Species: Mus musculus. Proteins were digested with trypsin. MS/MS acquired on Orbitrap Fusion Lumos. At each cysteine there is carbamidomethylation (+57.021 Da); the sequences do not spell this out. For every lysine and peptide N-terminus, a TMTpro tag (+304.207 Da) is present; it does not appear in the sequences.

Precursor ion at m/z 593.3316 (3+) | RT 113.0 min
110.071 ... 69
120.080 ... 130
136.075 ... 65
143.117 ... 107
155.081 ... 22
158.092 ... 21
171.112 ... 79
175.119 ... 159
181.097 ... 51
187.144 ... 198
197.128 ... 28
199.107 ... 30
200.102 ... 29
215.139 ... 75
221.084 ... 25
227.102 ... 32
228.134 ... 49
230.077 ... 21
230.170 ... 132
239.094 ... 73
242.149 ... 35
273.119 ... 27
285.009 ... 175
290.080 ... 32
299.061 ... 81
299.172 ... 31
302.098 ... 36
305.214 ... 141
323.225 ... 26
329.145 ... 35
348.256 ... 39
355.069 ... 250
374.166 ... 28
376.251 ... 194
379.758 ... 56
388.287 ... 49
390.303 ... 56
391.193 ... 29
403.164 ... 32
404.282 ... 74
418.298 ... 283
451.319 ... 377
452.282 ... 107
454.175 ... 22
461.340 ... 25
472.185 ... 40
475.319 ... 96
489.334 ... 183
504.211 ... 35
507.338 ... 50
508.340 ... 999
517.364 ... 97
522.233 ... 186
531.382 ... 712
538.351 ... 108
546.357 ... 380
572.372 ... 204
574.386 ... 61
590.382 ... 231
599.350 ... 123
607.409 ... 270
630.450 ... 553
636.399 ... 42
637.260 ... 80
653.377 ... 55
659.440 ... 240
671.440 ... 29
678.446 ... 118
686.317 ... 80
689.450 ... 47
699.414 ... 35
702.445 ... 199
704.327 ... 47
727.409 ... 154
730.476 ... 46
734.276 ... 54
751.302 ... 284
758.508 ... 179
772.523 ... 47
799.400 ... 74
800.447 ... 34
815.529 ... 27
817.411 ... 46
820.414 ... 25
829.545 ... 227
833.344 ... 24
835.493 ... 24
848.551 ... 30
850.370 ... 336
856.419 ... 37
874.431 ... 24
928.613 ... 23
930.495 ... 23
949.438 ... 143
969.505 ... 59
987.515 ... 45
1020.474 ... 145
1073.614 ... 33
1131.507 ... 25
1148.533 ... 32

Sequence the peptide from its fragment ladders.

The precursor is at m/z 593.3316, its charge is 3+, and its neutral mass is 1776.973 Da.

y series, reading in from the C-terminus, initial value water plus a proton (19.018):
y1 175.119: +156.101 = R
y3 391.193: +216.074 = possibly D + T, or E + S
y4 522.233: +131.040 = M
y5 637.260: +115.027 = D
y6 751.302: +114.042 = N
y7 850.370: +99.068 = V
y8 949.438: +99.068 = V
y9 1020.474: +71.036 = A
y10 1148.533: +128.059 = Q
Gap from the last y ion to MH+: 629.45 = a gap, left open

The b series is read from the N-terminus and starts from a proton (1.007):
b1 418.298: +417.291 = L/I with the terminal +304.21
b2 531.382: +113.084 = L/I
b3 630.450: +99.068 = V
b4 758.508: +128.058 = Q
b5 829.545: +71.037 = A
b6 928.613: +99.068 = V

So far the sequence reads LLVQAVVNDM{216.074}R, with masses in place of the unread parts. L = Leu or Ile.

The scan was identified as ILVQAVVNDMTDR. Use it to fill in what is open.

216.074: TD, 216.075 by calculation
Calculated mass 1776.973 Da; observed 1776.973 Da.

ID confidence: 99%
Annotation:
531.382,b_2
630.450,b_3
850.370,y_7
751.302,y_6
418.298,b_1
829.545,b_5
522.233,y_4
758.508,b_4
175.119,y_1
1020.474,y_9
949.438,y_8
305.214,tag ion
637.260,y_5
390.303,a_1
734.276,y_6-NH3
329.145,VND internal
1148.533,y_10
299.172,VQA internal
391.193,y_3
374.166,y_3-NH3
273.119,y_2-NH3
1131.507,y_10-NH3
833.344,y_7-NH3
928.613,b_6
158.092,y_1-NH3